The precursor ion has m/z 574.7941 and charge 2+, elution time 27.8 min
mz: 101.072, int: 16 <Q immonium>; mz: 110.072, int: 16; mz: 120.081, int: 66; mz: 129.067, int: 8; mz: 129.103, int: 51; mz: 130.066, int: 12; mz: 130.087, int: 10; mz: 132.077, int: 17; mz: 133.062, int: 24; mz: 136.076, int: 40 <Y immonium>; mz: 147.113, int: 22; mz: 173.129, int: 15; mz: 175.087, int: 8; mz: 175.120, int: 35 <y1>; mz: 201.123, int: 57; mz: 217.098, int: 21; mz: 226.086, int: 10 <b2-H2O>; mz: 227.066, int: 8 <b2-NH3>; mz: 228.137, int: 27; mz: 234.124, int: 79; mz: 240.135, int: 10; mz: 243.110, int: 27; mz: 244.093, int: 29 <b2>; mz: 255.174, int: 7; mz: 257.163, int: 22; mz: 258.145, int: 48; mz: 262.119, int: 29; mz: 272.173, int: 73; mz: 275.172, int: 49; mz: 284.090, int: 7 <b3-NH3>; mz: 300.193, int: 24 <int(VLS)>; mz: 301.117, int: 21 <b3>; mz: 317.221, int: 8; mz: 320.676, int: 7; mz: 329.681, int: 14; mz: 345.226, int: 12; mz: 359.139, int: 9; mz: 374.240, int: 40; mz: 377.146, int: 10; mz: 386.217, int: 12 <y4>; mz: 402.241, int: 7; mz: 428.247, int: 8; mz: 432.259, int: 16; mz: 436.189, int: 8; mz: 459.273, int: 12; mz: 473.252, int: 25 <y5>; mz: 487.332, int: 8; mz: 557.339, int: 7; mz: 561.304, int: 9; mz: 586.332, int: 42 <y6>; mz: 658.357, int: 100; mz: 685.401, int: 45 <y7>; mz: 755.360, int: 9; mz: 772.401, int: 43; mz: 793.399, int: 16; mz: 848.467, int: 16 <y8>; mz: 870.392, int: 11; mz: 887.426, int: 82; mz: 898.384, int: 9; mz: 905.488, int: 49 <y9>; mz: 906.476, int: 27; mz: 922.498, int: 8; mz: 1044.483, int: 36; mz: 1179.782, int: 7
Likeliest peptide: DQGYVLSPGGR
Match probability: 0.90
Mods: none; Molecular formula: C49H77N15O17; Calculated mass: 1147.5622 Da; Precursor mass error: +10.0 ppm; Share of listed intensity explained: 24%; Bond coverage: 7 of 10; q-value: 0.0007; Species: Saccharomyces cerevisiae

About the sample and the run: Taxon: Saccharomyces cerevisiae. Sample conditions: material: mitochondria; genotype: wild type; method: Orbitrap Exploris 480, DDA positive mode. Proteolysis: trypsin. Fragmented using HCD.